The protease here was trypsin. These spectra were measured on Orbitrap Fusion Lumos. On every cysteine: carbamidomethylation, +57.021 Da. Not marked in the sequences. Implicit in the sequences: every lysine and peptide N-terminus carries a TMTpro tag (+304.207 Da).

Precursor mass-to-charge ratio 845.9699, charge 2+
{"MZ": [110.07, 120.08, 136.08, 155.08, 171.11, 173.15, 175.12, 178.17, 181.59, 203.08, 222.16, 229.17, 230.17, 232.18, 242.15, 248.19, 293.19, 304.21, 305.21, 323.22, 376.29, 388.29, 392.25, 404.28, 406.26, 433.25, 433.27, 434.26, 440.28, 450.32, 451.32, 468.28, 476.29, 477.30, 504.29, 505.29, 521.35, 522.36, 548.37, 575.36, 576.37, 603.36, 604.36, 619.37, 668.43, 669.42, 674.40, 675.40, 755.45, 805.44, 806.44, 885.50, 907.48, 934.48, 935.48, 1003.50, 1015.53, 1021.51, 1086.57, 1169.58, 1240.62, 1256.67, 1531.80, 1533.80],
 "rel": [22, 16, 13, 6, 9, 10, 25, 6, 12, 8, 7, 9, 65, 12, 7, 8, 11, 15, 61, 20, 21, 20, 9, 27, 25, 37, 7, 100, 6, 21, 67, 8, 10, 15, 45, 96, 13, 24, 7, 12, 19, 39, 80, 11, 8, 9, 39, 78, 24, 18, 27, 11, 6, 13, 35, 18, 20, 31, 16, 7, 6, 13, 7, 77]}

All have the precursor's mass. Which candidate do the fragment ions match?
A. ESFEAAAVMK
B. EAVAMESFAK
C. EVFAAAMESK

B

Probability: 99%
What each peak is: immonium F at 120.08, int(AV) at 171.11, int(AM) at 203.08, int(AVA) at 242.15, whole tag at 305.21, a1 at 406.26, b1 at 434.26, y1 at 451.32, a2 at 477.30, b2 at 505.29, y2 at 522.36, a3 at 576.37, b3 at 604.36, y3 at 669.42, b4 at 675.40, b5 at 806.44, y5 at 885.50, a6 at 907.48, b6 at 935.48, b8 at 1169.58, b9 at 1240.62